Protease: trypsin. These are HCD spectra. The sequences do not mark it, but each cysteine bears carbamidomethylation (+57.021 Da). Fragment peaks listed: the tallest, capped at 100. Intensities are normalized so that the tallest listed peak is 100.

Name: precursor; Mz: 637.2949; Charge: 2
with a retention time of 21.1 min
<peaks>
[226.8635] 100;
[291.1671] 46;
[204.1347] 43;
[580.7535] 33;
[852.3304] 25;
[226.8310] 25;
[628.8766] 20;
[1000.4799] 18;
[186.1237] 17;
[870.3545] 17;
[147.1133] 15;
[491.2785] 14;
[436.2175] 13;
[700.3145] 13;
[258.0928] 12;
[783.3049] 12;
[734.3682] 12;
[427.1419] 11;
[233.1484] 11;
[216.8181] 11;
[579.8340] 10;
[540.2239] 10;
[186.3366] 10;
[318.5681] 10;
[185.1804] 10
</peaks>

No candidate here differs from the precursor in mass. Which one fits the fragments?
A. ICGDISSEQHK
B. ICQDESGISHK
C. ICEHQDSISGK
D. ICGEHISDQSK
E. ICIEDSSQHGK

ICEHQDSISGK, choice C. Looking at matched b and y ions, we get 3 for A, 3 for B, 10 for C, 3 for D and 4 for E.

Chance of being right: 99%
Identified fragments:
147.1133: y1
186.1237: y2-H2O
204.1347: y2
291.1671: y3
427.1419: int. CEH
436.2175: y8²⁺
491.2785: y5
540.2239: b4
580.7535: y10²⁺
734.3682: y7
783.3049: b6
852.3304: b7-H2O
1000.4799: y9